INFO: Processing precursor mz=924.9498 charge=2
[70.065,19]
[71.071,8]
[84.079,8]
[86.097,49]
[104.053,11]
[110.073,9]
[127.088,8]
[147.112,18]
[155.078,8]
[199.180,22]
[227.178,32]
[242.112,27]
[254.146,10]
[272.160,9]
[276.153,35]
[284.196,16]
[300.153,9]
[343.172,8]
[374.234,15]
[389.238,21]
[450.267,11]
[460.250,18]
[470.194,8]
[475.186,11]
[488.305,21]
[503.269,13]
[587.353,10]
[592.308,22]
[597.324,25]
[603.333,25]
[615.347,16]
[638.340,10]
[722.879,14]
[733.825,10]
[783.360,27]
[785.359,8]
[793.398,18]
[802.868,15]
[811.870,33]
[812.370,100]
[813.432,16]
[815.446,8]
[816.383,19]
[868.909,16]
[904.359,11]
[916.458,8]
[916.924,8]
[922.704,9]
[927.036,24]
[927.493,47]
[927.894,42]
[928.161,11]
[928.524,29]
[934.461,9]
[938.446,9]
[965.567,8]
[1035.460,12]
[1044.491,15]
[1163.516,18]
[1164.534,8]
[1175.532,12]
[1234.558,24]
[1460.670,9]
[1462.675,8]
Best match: ILGPSFAQDDMADVIEK (prob. 0.99)
Molecular formula: C81H129N19O28S | Calculated mass: 1847.8975 Da | Share of listed intensity explained: 45% | Bond coverage: 12 of 16 | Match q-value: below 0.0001 | Source protein: Sulphite reductase hemoprotein, beta subunit (cysI, Q88KB9) | Taxon: Pseudomonas putida | Observed mass: 1847.885 Da
Fragment assignments:
70.065 Imm-P
84.079 Imm-K-17
86.097 Imm-L/I
104.053 Imm-M
147.112 y1
199.180 a2
227.178 b2
242.112 int. GPS
276.153 y2
284.196 b3
389.238 y3
450.267 b5-18
488.305 y4
587.353 a6
603.333 y5
615.347 b6
783.360 y14^2
802.868 y15-18^2
811.870 y15^2
1035.460 y9
1044.491 b10
1163.516 y10
1175.532 b11
1234.558 y11
1460.670 b14

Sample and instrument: Sample origin: Pseudomonas putida KT2440. Sample details: strain: KT2440; material: cell pellet; time: 10 hours. The peptides come from proteins digested with trypsin. Instrument | 6550 iFunnel Q-TOF LC/MS.